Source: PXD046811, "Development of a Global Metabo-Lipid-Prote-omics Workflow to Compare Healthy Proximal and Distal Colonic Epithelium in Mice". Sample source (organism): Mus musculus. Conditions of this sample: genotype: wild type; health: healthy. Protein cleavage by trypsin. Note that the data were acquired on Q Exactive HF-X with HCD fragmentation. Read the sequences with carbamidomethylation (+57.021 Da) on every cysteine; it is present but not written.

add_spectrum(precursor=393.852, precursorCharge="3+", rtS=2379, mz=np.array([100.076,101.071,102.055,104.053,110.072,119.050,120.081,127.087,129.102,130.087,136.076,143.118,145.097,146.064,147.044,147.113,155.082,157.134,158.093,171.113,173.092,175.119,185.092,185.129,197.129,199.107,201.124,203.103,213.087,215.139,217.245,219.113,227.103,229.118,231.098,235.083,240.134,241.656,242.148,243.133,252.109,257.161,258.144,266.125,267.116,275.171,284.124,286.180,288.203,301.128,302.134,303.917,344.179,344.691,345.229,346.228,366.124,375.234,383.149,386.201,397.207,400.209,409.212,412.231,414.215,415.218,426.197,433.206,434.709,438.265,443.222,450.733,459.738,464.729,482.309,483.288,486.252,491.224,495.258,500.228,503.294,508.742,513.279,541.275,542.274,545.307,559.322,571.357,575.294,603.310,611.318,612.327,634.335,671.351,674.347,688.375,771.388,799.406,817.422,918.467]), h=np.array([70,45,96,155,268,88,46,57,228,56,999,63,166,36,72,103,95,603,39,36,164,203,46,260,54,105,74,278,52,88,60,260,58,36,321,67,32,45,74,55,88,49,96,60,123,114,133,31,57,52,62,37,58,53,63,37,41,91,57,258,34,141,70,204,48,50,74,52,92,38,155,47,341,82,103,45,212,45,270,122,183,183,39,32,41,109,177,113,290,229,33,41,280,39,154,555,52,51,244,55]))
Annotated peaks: 175.119: y1 +R, 288.203: y2 +L, 375.234: y3 +S, 503.294: y4 +Q, 634.335: y5 +M, 771.388: y6 +H, 386.201: y6++, 443.222: y7++ +N, 508.742: y8++ +M, 158.093: y1-NH3, 434.709: y7-NH3++, 500.228: y8-NH3++, 267.116: a2, 383.149: internal MNH, 101.071: imm Q, 104.053: imm M, 110.072: imm H, 136.076: imm Y
Proposed sequence: YMNHMQSLR - 99%
Elemental formula: C49H78N16O14S2
Calculated mass: 1178.5325 Da
Cleavages seen: 8 of 8
Protein: E3 ubiquitin-protein ligase ARIH1 (Arih1, Q9Z1K5)
Position in protein: 419-427